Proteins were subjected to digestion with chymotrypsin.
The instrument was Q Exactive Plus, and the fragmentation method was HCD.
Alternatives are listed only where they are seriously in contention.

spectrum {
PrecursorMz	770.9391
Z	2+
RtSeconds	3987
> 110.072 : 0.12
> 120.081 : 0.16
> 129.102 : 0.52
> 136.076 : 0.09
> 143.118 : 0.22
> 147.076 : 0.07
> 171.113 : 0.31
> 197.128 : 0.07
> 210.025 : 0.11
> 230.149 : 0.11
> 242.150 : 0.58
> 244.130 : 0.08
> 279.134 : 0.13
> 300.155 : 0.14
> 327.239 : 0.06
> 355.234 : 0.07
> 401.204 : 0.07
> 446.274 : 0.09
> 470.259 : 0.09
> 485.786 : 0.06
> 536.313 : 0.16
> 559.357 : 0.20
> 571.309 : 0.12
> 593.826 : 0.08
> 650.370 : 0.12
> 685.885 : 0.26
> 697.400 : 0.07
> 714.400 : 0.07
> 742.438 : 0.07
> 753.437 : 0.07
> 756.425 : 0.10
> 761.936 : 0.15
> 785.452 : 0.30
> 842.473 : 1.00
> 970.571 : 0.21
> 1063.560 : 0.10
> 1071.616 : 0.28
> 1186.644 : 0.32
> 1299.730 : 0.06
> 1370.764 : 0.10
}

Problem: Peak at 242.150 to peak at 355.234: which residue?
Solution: Between the peaks lies a gap of 113.084, matching leucine or isoleucine (L/I), for which the residue mass is 113.084.

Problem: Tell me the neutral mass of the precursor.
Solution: Evaluating 2 × (m/z − 1.00728) gives 1539.864 Da.

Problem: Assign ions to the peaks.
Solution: y4 at 446.27, y5 +I at 559.36, y7 +PE at 785.45, y8 +G at 842.47, y9 +K at 970.57, y9^2+ at 485.79, y10 +T at 1071.62, y10^2+ at 536.31, y11 +D at 1186.64, y11^2+ at 593.83, y12 +L at 1299.73, y12^2+ at 650.37, y13 +A at 1370.76, y13^2+ at 685.89, b2 +AV at 171.11, b3 +A at 242.15, b4 +L at 355.23, b5 +D at 470.26, b6 +T at 571.31, b8 +KG at 756.43, a2 at 143.12, a4 at 327.24, prec-18^2+ at 761.94, TK internal at 230.15, ALD internal at 300.16, ALDT internal at 401.20

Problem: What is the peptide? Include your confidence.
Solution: AVALDTKGPEIRTGL 99%

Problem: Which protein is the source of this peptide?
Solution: Pyruvate kinase PKM (PKM, P14618), residues 109 to 123.

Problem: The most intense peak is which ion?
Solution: m/z 842.473 = y8; the last 8 residues (GPEIRTGL), charge 1+.

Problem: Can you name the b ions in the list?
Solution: b2, b3, b4, b5, b6 and b8.

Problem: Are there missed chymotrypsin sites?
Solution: Yes; the enzyme missed 1, after L4.